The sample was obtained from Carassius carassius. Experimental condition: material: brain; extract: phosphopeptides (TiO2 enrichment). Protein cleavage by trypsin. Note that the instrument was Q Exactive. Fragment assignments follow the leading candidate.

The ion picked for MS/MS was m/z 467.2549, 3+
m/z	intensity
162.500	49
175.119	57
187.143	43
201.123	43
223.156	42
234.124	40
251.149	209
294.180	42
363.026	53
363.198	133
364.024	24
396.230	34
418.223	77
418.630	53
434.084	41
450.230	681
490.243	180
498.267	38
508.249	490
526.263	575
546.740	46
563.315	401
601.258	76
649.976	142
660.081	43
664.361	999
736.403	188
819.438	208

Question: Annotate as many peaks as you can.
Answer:
175.119  y1
363.198  y3
450.230  y4
563.315  y5
664.361  y6
251.149  b2
526.263  b5
736.403  b7
508.249  b5-H2O
819.438  b8-H2O
223.156  a2
498.267  a5
201.123  internal-LS

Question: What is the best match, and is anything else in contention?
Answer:
1. HLTSSPITLSTSR, probability 99%

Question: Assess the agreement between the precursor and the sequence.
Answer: The deviation from the calculated m/z of 467.2562 is -2.7 ppm.